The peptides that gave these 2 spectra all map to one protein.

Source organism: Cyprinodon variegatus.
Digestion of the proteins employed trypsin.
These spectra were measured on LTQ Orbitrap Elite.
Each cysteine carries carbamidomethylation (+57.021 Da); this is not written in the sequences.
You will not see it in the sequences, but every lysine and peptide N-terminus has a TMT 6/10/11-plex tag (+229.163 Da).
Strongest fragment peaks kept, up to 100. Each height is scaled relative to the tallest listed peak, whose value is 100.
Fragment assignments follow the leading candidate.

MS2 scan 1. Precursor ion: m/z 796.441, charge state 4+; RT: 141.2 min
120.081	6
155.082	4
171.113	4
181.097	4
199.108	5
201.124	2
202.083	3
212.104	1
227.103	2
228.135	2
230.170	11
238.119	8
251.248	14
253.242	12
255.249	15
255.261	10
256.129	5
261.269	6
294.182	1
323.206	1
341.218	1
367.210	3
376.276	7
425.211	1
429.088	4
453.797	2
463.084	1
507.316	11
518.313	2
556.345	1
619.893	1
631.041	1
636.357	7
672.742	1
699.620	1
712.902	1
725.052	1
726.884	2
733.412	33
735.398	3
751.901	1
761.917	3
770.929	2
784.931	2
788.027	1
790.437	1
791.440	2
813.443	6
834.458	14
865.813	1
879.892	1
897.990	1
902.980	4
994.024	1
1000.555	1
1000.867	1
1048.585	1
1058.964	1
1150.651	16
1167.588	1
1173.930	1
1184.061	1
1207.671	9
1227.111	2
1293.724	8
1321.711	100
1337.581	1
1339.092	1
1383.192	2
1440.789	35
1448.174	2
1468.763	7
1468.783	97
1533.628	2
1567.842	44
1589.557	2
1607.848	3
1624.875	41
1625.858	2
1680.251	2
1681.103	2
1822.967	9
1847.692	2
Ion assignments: y1+ +K 376.28, y2+ +M 507.32, y3+ +E 636.36, y4+ +P 733.41, y4++ 367.21, y5+ +T 834.46, b4++ 453.80, b5++ +E 518.31, b6+ +N(deam) 1150.65, b7+ +G 1207.67, b8+ +N 1321.71, b9+ +F 1468.78, b10+ +V 1567.84, b11+ +G 1624.88, b13+ +PT 1822.97, y12-H2O++ 770.93, b11-NH3+ 1607.85, b13-H2O++ 902.98, a8+ 1293.72, a9+ 1440.79, GP internal 155.08, PT-CO internal 171.11, PT-H2O internal 181.10, PT internal 199.11, IS internal 201.12, SN internal 202.08, PE internal 227.10, GPT-H2O internal 238.12, GPT internal 256.13, imm F 120.08, cleaved tag 230.17
Peptide matches:
  VKGYEN(deam)GNFVGPTIISNVTPEMK: 0.98

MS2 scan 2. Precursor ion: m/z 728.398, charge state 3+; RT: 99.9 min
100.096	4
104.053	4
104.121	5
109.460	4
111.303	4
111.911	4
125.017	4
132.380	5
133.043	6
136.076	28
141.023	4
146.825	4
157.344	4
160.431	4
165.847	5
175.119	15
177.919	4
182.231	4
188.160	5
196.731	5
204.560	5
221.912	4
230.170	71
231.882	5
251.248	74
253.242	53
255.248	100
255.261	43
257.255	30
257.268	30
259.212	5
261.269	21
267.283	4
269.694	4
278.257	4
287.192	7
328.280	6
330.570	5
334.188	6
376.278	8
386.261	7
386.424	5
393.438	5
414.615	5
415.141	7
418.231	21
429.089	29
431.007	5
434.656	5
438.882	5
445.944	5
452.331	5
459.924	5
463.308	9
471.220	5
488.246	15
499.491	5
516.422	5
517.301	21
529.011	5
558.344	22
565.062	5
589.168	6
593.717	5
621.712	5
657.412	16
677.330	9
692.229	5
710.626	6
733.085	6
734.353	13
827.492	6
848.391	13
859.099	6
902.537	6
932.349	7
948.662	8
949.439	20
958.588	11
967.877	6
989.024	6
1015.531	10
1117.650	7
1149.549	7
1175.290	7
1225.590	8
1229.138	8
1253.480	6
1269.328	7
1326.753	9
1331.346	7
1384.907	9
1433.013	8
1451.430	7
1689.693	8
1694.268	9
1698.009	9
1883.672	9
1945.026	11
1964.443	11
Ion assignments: y1+ +R 175.12, y4+ +PSE 488.25, y6+ +LK 958.59, b1+ +G 287.19, b2+ +M 418.23, b3+ +V 517.30, b4+ +C 677.33, b5+ +G 734.35, b6+ +N 848.39, b7+ +T 949.44, b9+ +YL 1225.59, y4-NH3+ 471.22, y5-H2O+ 827.49, imm M 104.05, imm C(cam) 133.04, imm Y 136.08, cleaved tag 230.17
Peptide matches:
  GMVCGNTYLLKPSER: 0.99

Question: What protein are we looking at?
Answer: Methylmalonate-semialdehyde/malonate-semialdehyde dehydrogenase [acylating], mitochondrial (A0A3Q2EJU0).

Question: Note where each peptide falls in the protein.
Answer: GMVCGNTYLLKPSER (190-204), VKGYENGNFVGPTIISNVTPEMK (381-403).

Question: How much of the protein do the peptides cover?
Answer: covered=38; length=526 residues; coverage=7%